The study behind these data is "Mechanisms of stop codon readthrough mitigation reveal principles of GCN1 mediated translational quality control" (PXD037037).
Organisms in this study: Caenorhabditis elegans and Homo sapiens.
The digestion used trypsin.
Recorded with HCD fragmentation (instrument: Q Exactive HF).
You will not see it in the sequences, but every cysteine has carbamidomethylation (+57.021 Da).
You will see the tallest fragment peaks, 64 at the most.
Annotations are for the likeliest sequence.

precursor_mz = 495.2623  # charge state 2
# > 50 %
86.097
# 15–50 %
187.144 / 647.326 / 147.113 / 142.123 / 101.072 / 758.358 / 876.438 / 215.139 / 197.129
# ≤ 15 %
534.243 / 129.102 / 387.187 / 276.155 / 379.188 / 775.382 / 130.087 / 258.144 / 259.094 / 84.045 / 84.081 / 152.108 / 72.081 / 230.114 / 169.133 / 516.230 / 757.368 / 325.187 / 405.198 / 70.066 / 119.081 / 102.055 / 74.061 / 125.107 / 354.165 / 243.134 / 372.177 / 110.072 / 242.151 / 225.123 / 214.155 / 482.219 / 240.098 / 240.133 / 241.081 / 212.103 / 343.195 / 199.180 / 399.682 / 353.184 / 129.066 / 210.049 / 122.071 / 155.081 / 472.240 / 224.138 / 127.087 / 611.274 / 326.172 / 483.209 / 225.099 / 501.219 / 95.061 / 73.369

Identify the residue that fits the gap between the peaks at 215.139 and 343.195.
Peak-to-peak difference 128.056; matches glutamine (Q), residue mass 128.059.

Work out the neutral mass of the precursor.
988.510 Da; that is (m/z − 1.00728) times 2.

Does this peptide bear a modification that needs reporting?
No reportable modification.

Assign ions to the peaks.
y1 +K at 147.113, y2 +E at 276.155, y3 +E at 405.198, y4 +E at 534.243, y5 +L at 647.326, y6 +Q at 775.382, y7 +T at 876.438, b2 +LT at 215.139, b3 +Q at 343.195, y1-H2O at 129.102, y1-NH3 at 130.087, y2-H2O at 258.144, y3-H2O at 387.187, y4-H2O at 516.230, y6-H2O at 757.368, y6-NH3 at 758.358, y6-H2O^2 at 379.188, b2-H2O at 197.129, b3-H2O at 325.187, b3-NH3 at 326.172, a2 at 187.144, int TQ-H2O at 212.103, int QL-CO at 214.155, int LE-H2O at 225.123, int TQ at 230.114, int EE-H2O at 241.081, int QL at 242.151, int LE at 243.134, int EE at 259.094, int LEE-H2O at 354.165, int LEE at 372.177, int TQLE at 472.240, int LEEE at 501.219, T immonium at 74.061, E-H2O immonium at 84.045, K-NH3 immonium at 84.081, L/I immonium at 86.097, Q immonium at 101.072, E immonium at 102.055

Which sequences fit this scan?
LTQLEEEK
Match probability: 99%

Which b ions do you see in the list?
b2 and b3.